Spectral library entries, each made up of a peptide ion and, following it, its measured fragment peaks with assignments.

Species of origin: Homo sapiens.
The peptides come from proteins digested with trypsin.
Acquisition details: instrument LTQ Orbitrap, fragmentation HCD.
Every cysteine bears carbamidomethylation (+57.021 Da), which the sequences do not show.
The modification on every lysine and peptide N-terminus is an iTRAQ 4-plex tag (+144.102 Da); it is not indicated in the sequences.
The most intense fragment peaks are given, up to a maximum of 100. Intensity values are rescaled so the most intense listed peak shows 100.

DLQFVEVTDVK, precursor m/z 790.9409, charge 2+
404.297 | 100.0
291.213 | 71.4 [y1]
390.283 | 36.0 [y2]
519.324 | 27.1
648.365 | 24.2
501.278 | 21.0 [b3]
528.798 | 12.4
145.107 | 11.4
630.356 | 11.3
779.407 | 9.5
487.261 | 9.4
402.292 | 8.7
260.136 | 6.5 [b1]
246.191 | 6.3
289.208 | 5.6
600.345 | 5.0
473.284 | 4.8 [a3]
705.426 | 4.2 [y5]
188.150 | 4.0
358.219 | 3.7
606.357 | 3.6 [y4]
390.248 | 3.5
181.061 | 3.3
373.219 | 3.3 [b2]
120.081 | 3.3 [immonium F]
747.416 | 3.3 [b5]
620.352 | 3.1
505.309 | 3.0 [y3]
850.443 | 2.8
274.186 | 2.8 [y1-NH3]
471.284 | 2.7
517.320 | 2.6
834.466 | 2.5 [y6]
613.850 | 2.4
585.341 | 2.3
226.082 | 2.3
100.084 | 2.2
527.795 | 2.2
127.086 | 2.1
669.370 | 2.0
230.196 | 2.0
459.267 | 1.9
646.362 | 1.9
244.092 | 1.8
571.345 | 1.8
345.224 | 1.8 [a2]
167.081 | 1.8
675.324 | 1.7
104.052 | 1.7
570.337 | 1.7
153.065 | 1.7
244.175 | 1.7
228.181 | 1.6
136.075 | 1.6
129.065 | 1.6
155.081 | 1.5
457.253 | 1.5
188.073 | 1.5
171.076 | 1.5
227.066 | 1.5
136.039 | 1.5
402.198 | 1.4
301.197 | 1.4
139.049 | 1.4
201.123 | 1.4
712.883 | 1.3
617.374 | 1.3
376.117 | 1.3
628.351 | 1.3
216.181 | 1.3
479.799 | 1.3
449.281 | 1.3
100.088 | 1.3
739.844 | 1.2
143.102 | 1.2
555.759 | 1.2
209.055 | 1.2
199.071 | 1.2
640.813 | 1.2
933.537 | 1.2 [y7]
183.112 | 1.2
686.397 | 1.1
386.285 | 1.1
103.054 | 1.1
264.097 | 1.1
256.092 | 1.1
125.070 | 1.1
485.257 | 1.1
388.270 | 1.0
520.286 | 1.0
389.280 | 1.0
130.064 | 1.0
Probability correct: 99%

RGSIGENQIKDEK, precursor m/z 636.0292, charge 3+
291.215 | 100.0 [y1]
402.247 | 99.3 [y2-H2O]
630.688 | 93.5
420.257 | 69.7 [y2]
405.260 | 52.9
744.413 | 47.0 [b6]
630.360 | 37.7 [IKDE internal]
110.071 | 35.8
175.118 | 27.9
163.119 | 27.7
145.108 | 26.8 [tag ion]
743.916 | 25.2 [b11++]
595.993 | 23.4
686.905 | 22.2
167.092 | 22.1
202.134 | 21.2
388.233 | 19.6
315.218 | 19.2
174.139 | 18.9
101.087 | 18.8
460.786 | 18.3 [y5++]
488.260 | 17.7
348.236 | 17.1
881.989 | 14.7
634.332 | 14.6
535.285 | 14.5 [y3]
771.389 | 13.2
493.762 | 13.0 [b8++]
428.427 | 12.9
375.231 | 12.3
545.773 | 12.2
173.532 | 11.9
401.264 | 11.9
537.265 | 11.9
582.842 | 11.8
138.066 | 11.1
630.024 | 11.0 [prec-H2O+++]
438.746 | 11.0
473.305 | 10.7
490.279 | 10.7
430.236 | 10.5 [b7++ isotope]
287.223 | 10.4
419.275 | 10.4
429.731 | 10.3 [b7++]
686.406 | 10.2 [b10++]
438.242 | 9.9
198.106 | 9.9
601.313 | 9.7
428.459 | 9.5
607.334 | 9.5
721.833 | 9.5
624.350 | 9.4
401.202 | 9.4
143.081 | 9.4
807.482 | 9.3 [y4]
556.329 | 9.2
457.306 | 9.1
492.259 | 9.1
643.366 | 9.0
699.098 | 9.0
136.075 | 8.9
404.745 | 8.9
587.862 | 8.9
129.065 | 8.8
856.932 | 8.7
120.080 | 8.4
875.800 | 8.3
678.361 | 8.3
421.221 | 8.2 [b7-NH3++]
648.302 | 8.2
1606.942 | 8.2
1419.104 | 8.2
428.387 | 8.2
803.945 | 8.1
576.339 | 8.1
246.194 | 8.1
1516.204 | 8.1
403.575 | 8.1
1631.093 | 8.1
171.076 | 8.0
627.835 | 8.0
537.759 | 8.0
1049.434 | 8.0
723.828 | 8.0
232.140 | 7.9
410.748 | 7.9
570.828 | 7.8
1164.946 | 7.8
618.296 | 7.8
712.863 | 7.8
654.812 | 7.8
894.033 | 7.8
392.971 | 7.7
491.236 | 7.7
502.269 | 7.7
560.942 | 7.6
526.752 | 7.6
944.391 | 7.6
611.316 | 7.6
139.058 | 7.6
Probability correct: 99%